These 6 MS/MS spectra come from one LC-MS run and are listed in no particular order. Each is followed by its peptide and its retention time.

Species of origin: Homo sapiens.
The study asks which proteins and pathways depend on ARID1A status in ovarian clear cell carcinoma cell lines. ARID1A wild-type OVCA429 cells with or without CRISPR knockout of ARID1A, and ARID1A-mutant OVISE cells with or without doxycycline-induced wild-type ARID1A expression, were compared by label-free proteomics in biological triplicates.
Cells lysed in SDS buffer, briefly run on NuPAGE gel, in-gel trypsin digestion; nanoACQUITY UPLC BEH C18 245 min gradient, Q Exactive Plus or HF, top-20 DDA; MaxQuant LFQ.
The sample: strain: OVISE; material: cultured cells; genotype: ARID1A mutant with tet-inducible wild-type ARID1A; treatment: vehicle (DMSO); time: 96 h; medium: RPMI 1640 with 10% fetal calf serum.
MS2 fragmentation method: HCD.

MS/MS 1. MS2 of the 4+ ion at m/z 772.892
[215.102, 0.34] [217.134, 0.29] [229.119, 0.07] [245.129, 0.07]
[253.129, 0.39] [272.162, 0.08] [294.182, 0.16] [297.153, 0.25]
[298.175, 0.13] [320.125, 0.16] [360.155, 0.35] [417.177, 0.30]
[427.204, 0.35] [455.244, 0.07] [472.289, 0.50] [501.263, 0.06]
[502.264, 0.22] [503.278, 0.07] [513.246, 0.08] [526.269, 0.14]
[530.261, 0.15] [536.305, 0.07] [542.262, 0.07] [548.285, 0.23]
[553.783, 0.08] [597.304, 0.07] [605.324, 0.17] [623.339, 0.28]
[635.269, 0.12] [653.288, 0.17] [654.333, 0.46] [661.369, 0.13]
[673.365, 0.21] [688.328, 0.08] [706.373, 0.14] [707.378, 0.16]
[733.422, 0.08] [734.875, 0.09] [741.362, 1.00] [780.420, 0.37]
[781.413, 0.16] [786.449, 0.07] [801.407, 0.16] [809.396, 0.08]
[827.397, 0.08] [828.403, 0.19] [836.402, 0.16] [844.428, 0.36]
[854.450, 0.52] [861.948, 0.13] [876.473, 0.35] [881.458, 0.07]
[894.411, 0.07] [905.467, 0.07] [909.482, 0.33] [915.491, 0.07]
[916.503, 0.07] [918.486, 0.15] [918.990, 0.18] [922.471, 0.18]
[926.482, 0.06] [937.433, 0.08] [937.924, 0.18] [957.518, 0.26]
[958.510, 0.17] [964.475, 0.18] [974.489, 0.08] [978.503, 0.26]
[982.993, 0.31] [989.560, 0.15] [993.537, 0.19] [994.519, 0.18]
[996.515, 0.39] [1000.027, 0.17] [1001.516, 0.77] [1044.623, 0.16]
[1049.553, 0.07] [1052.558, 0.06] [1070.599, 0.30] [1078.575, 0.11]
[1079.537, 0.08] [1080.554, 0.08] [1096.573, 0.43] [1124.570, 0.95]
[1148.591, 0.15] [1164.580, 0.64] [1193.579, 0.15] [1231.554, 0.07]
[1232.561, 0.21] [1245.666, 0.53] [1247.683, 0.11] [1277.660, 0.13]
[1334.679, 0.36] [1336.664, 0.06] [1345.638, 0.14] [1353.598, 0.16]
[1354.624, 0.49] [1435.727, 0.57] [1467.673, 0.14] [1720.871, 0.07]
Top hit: TTIRPPNESQPFDGITGLYFLSGAVHDR
Posterior probability: 99%
Peak annotations:
427.204,y3 +HDR
526.269,y4 +V
597.304,y5 +A
654.333,y6 +G
741.362,y7 +S
854.450,y8 +L
1001.516,y9 +F
501.263,y9++
1164.580,y10 +Y
1277.660,y11 +L
1334.679,y12 +G
1435.727,y13 +T
1720.871,y16 +DGI
982.993,y18++ +PF
472.289,b4
909.482,b8
455.244,b8++
996.515,b9 +S
1124.570,b10 +Q
974.489,y18-NH3++
298.175,b3-H2O
978.503,b9-H2O
553.783,b10-H2O++
1096.573,a10
272.162,GIT internal
320.125,FDG internal
360.155,PFD internal
417.177,PFDG internal
530.261,PFDGI internal
653.288,PPNESQ internal
Recorded at 189.2 min

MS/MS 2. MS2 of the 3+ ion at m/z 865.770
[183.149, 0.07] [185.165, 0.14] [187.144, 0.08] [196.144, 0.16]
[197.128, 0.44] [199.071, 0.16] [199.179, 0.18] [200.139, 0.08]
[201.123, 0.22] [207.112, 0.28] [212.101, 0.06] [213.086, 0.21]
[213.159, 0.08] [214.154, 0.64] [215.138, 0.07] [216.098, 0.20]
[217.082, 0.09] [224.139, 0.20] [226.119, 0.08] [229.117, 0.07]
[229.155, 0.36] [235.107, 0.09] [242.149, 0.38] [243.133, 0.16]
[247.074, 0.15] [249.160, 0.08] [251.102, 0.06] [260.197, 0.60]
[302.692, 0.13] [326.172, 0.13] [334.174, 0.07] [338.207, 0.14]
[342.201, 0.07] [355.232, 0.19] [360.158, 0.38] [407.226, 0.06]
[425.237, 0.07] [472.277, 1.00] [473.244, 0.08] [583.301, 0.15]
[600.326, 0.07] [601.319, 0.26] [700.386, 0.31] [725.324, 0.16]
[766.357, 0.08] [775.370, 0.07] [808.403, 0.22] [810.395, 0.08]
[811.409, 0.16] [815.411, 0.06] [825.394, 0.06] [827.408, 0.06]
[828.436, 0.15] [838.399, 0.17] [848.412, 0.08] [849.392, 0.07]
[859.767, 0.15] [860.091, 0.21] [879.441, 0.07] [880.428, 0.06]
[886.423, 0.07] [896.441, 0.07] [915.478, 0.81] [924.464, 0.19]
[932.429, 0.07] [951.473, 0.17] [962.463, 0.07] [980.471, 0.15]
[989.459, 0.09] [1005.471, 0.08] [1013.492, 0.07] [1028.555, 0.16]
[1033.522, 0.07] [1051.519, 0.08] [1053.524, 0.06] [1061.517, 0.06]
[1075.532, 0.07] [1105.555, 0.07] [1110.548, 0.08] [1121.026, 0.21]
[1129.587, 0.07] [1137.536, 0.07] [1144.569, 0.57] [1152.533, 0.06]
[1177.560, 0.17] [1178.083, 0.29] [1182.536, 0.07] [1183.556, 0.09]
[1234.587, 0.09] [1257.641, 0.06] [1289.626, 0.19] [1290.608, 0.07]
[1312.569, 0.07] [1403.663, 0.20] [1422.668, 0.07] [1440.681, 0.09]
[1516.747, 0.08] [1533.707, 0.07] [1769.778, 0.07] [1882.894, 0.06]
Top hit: QLLSEIEEHLNC(+57.02)TISQVEPDIK
Posterior probability: 99%
Peak annotations:
260.197,y2 +IK
472.277,y4 +PD
601.319,y5 +E
700.386,y6 +V
828.436,y7 +Q
915.478,y8 +S
1028.555,y9 +I
1129.587,y10 +T
1289.626,y11 +C(+57.02)
1403.663,y12 +N
1516.747,y13 +L
827.408,y14++ +H
1121.026,y19++
1177.560,y20++ +L
242.149,b2 +QL
355.232,b3 +L
583.301,y5-H2O
811.409,y7-NH3
224.139,b2-H2O
338.207,b3-NH3
425.237,b4-NH3
924.464,b8-H2O
1061.517,b9-H2O
725.324,b12-NH3++
775.370,b13-H2O++
989.459,b17-NH3++
1053.524,b18-H2O++
214.154,a2
859.767,precursor-H2O+++
860.091,precursor-NH3+++
187.144,TI-CO internal
197.128,TI-H2O internal
199.071,SE-H2O internal
201.123,LS internal
213.086,PD internal
215.138,TI internal
216.098,SQ internal
217.082,SE internal
229.117,VE internal
243.133,EI internal
Recorded at 209.7 min

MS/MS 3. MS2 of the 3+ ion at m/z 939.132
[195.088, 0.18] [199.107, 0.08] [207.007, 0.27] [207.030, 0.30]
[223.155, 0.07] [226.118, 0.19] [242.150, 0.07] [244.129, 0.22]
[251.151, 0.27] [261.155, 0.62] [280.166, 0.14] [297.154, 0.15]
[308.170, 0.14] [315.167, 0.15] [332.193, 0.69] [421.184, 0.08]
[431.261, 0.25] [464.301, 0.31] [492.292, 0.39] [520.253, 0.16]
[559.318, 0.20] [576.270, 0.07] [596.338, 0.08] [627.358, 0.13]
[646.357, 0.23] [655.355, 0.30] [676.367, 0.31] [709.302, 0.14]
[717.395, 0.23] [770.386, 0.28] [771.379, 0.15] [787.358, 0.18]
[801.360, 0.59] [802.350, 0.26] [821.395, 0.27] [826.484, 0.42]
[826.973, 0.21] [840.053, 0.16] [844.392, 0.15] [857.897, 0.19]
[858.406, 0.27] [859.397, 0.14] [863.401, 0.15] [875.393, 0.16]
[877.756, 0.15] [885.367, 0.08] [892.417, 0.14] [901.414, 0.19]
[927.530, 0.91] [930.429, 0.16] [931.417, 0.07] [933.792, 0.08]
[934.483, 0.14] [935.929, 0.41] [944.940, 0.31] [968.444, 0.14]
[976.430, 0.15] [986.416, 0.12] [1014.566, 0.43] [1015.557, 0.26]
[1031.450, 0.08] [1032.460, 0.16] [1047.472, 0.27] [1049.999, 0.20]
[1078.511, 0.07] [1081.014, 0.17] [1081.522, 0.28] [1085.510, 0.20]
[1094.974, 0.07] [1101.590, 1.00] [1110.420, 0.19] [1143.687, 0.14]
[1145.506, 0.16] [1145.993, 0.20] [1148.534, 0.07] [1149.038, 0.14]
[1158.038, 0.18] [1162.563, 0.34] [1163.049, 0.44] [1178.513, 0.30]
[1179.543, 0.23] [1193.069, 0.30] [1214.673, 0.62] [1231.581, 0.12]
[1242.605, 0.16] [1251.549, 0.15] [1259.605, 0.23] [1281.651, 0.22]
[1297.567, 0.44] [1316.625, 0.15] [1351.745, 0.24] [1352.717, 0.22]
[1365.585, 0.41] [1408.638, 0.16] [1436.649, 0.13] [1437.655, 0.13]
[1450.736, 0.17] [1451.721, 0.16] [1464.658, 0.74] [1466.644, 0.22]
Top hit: AIIGHYDC(+57.02)TYGGGVHLSSPLASGAVANK
Posterior probability: 99%
Peak annotations:
261.155,y2 +NK
332.193,y3 +A
431.261,y4 +V
559.318,y6 +GA
280.166,y6++
646.357,y7 +S
717.395,y8 +A
927.530,y10 +PL
1014.566,y11 +S
1101.590,y12 +S
1214.673,y13 +L
1351.745,y14 +H
676.367,y14++
1081.014,y22++
1162.563,y23++ +Y
1259.605,y25++ +GH
877.756,y26+++ +I
492.292,b5
655.355,b6 +Y
770.386,b7 +D
930.429,b8 +C(+57.02)
1031.450,b9 +T
1251.549,b11 +YG
1365.585,b13 +GG
1464.658,b14 +V
801.360,b15++ +H
857.897,b16++ +L
901.414,b17++ +S
944.940,b18++ +S
1049.999,b20++ +PL
1085.510,b21++ +A
1193.069,b24++ +SGA
1242.605,b25++ +V
244.129,y2-NH3
315.167,y3-NH3
934.483,y20-H2O++
892.417,b17-H2O++
935.929,b18-H2O++
1148.534,b23-H2O++
464.301,a5
627.358,a6
195.088,GH internal
223.155,HL-CO internal
242.150,AVA internal
251.151,HL internal
308.170,IGH internal
858.406,b16++ iso1
1081.522,y22++ iso1
1149.038,b23-H2O++ iso1
Recorded at 123.8 min

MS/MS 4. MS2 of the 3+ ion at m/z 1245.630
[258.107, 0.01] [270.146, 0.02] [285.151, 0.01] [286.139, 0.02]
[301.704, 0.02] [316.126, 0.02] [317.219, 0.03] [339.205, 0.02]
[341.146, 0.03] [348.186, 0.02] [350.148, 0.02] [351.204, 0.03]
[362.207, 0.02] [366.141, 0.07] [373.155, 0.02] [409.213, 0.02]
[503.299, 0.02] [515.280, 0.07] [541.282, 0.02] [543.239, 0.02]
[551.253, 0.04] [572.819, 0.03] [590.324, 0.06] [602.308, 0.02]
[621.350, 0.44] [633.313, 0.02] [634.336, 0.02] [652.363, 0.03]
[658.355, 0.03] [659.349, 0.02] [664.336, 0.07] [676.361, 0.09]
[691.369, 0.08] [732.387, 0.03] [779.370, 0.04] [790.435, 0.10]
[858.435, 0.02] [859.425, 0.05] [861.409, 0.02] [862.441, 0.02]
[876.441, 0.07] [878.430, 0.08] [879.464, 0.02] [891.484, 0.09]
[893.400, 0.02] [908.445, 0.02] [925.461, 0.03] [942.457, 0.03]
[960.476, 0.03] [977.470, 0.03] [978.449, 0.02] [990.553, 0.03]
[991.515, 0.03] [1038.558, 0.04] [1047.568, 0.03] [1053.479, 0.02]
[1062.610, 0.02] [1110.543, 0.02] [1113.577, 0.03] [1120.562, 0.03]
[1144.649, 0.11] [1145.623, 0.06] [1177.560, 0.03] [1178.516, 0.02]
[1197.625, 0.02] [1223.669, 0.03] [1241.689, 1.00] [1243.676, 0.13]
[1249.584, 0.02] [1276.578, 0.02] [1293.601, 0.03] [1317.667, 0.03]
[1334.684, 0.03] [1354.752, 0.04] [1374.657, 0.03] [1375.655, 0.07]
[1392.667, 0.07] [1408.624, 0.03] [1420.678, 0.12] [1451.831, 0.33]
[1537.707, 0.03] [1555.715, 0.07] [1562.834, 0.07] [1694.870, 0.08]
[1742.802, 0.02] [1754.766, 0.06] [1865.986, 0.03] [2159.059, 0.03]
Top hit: TIFTNVAETSDGGVYWEGIDQPLPPGVTVTSWLGK
Posterior probability: 99%
Peak annotations:
317.219,y3 +LGK
503.299,y4 +W
590.324,y5 +S
691.369,y6 +T
790.435,y7 +V
891.484,y8 +T
990.553,y9 +V
1047.568,y10 +G
1144.649,y11 +P
572.819,y11++
1241.689,y12 +P
621.350,y12++
1354.752,y13 +L
1451.831,y14 +P
1694.870,y16 +DQ
362.207,b3 +TIF
676.361,b6 +TNV
876.441,b8 +AE
977.470,b9 +T
1293.601,b13
1392.667,b14 +V
1555.715,b15 +Y
515.280,y10-H2O++
1223.669,y12-H2O
1562.834,y15-NH3
658.355,b6-H2O
659.349,b6-NH3
858.435,b8-H2O
859.425,b8-NH3
960.476,b9-NH3
1276.578,b13-NH3
1374.657,b14-H2O
1375.655,b14-NH3
1537.707,b15-H2O
286.139,GID internal
316.126,WE internal
341.146,DQP internal
350.148,YW internal
351.204,PPGV internal
Recorded at 234.1 min

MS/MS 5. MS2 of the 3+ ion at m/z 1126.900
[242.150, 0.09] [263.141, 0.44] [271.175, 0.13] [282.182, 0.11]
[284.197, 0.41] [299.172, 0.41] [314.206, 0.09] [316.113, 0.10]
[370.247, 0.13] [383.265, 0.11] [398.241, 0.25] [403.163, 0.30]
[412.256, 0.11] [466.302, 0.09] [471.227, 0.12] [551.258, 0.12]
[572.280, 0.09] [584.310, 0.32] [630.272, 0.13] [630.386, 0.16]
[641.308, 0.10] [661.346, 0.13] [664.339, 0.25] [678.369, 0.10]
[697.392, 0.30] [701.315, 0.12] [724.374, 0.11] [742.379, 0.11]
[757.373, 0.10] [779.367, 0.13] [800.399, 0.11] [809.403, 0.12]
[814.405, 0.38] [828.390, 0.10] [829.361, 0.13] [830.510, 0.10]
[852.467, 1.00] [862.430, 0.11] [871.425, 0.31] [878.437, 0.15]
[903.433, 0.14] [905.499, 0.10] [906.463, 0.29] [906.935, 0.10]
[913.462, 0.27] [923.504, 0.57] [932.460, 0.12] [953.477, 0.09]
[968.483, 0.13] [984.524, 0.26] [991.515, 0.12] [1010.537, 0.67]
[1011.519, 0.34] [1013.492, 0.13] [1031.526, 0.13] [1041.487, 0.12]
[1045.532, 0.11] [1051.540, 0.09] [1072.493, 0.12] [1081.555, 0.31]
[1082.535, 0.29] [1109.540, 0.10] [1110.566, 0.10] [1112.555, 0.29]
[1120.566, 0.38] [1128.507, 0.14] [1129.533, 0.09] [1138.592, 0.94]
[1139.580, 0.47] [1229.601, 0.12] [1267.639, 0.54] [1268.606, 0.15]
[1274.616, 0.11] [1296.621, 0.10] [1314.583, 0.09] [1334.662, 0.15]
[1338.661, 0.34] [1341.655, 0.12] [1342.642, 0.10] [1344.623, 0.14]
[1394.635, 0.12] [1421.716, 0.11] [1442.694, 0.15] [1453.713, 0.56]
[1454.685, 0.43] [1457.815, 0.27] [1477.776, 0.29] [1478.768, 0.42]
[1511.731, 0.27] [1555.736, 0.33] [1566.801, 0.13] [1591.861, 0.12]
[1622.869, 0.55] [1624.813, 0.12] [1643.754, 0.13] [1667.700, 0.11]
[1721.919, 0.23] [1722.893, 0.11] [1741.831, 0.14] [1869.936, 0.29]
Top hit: VAAGVLC(+57.02)ELAQDKEAADAIDAEGASAPLMELLH
Posterior probability: 99%
Peak annotations:
852.467,y7
923.504,y8 +A
1010.537,y9 +S
1081.555,y10 +A
1138.592,y11 +G
1267.639,y12 +E
1338.661,y13 +A
1453.713,y14 +D
1566.801,y15 +I
242.150,b3 +VAA
299.172,b4 +G
398.241,b5 +V
800.399,b8 +LC(+57.02)E
984.524,b10 +LA
1741.831,b17
871.425,b17++
906.935,b18++ +A
1555.736,b31++
905.499,y8-H2O
1120.566,y11-H2O
903.433,y18-H2O++
862.430,b17-H2O++
271.175,a4
370.247,a5
282.182,APL internal
316.113,DAE internal
403.163,LC(+57.02)E internal
471.227,PLME internal
584.310,PLMEL internal
697.392,PLMELL internal
Recorded at 225.9 min

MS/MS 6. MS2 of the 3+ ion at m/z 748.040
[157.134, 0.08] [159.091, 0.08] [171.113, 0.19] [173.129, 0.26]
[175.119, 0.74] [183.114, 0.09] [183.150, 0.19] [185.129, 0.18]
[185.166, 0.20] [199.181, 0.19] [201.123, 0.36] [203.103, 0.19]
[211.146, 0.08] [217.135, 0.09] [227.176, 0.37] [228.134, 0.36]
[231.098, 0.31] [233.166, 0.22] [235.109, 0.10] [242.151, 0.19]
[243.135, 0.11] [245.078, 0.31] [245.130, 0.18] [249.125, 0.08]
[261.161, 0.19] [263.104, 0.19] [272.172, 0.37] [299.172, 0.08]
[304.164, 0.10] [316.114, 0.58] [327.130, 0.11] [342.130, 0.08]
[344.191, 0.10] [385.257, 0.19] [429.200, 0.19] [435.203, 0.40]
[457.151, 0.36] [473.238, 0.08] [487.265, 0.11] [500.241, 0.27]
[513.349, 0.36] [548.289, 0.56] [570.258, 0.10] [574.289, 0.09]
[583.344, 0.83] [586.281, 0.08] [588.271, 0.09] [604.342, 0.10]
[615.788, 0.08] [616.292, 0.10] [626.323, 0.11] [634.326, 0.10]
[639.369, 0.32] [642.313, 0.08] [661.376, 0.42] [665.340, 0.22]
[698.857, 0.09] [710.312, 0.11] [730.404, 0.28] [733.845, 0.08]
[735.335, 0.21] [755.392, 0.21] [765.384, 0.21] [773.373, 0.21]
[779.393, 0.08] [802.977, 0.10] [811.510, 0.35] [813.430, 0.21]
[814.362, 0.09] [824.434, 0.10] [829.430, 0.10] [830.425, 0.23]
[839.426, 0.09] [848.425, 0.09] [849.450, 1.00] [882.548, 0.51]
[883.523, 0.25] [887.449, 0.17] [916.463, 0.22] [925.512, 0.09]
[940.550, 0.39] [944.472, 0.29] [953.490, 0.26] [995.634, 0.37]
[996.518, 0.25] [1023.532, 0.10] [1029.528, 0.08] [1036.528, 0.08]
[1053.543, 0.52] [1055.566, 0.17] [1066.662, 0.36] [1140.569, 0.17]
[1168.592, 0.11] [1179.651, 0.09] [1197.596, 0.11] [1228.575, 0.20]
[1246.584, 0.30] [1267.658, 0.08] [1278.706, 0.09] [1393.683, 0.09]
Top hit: (+42.01)-LVFHSFGGGTGSGFTSLLMER
Posterior probability: 99%
Peak annotations:
175.119,y1 +R
304.164,y2 +E
435.203,y3 +M
548.289,y4 +L
661.376,y5 +L
849.450,y7 +TS
996.518,y8 +F
1053.543,y9 +G
1140.569,y10 +S
1197.596,y11 +G
626.323,b5
830.425,b7 +FG
887.449,b8 +G
944.472,b9 +G
1246.584,b13
730.404,y6-H2O
1036.528,y9-NH3
755.392,b6-H2O
586.281,b12-H2O++
1228.575,b13-H2O
227.176,a2
Recorded at 231.9 min